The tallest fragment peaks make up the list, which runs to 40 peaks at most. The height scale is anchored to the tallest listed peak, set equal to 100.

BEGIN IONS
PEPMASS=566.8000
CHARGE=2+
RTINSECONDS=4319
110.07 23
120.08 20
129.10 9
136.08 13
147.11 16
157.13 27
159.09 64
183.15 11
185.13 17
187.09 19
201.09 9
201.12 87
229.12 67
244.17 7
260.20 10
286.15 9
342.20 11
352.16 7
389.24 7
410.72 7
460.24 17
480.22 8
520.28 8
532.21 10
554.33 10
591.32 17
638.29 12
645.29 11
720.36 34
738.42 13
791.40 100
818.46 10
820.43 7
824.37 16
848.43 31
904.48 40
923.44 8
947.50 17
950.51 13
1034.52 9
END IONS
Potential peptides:
1. DLIAEAMEIK (99%)
Modified residues: none
Error: +0.8 ppm
Backbone bonds with an ion: 8 of 9
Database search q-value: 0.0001
Protein match: Serine/threonine-protein kinase 3 (Stk3, Q9JI10)
Taxon: Mus musculus
Order taken from the database: D1-L2
Ion assignments: 129.10 -> y1-H2O+, 147.11 -> y1+, 157.13 -> IA-CO internal, 185.13 -> IA internal, 201.09 -> AE internal, 201.12 -> a2+, 229.12 -> b2+, 260.20 -> y2+, 342.20 -> b3+, 389.24 -> y3+, 520.28 -> y4+, 591.32 -> y5+, 720.36 -> y6+, 791.40 -> y7+, 904.48 -> y8+

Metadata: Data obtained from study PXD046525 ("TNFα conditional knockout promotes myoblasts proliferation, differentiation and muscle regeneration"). organism=Mus musculus. The sample: material: primary myoblasts; genotype: floxed control (Tnf flox); time: 2 days differentiation; extract: cytoplasmic protein fraction. Digested with trypsin. Recorded with HCD fragmentation (instrument: Orbitrap Exploris 480).